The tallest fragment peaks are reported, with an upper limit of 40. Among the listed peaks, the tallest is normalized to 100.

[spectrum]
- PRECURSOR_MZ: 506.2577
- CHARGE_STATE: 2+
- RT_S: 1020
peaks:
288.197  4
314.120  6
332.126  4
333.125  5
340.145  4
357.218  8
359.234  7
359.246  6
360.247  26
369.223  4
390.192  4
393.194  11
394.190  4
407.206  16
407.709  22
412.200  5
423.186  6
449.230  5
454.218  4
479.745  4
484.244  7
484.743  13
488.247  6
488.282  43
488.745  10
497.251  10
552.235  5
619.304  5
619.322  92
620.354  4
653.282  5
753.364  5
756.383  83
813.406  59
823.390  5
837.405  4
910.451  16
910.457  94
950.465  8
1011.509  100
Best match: TPGHMEAIR - 99%
Mods: none
Chemical formula: C42H70N14O13S
Precursor mass error: +4.0 ppm
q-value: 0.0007
Protein match: Cell shape-determining protein MreB (mreB, A0A0H3C7V4)
Measured neutral mass: 1010.501 Da
Ion assignments: 359.234 [y(3)], 488.282 [y(4)], 619.322 [y(5)], 756.383 [y(6)], 813.406 [y(7)], 407.206 [y(7)(2+)], 910.457 [y(8)], 393.194 [b(4)], 653.282 [b(6)], 837.405 [b(8)], 497.251 [prec-18(2+)], 1011.509 [prec], 314.120 [MEA-18 internal], 332.126 [MEA internal]

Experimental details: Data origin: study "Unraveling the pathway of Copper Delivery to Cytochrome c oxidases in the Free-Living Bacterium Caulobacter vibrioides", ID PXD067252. The sample comes from Caulobacter vibrioides NA1000. The protease used was trypsin. Measurements were performed with timsTOF Pro as the instrument.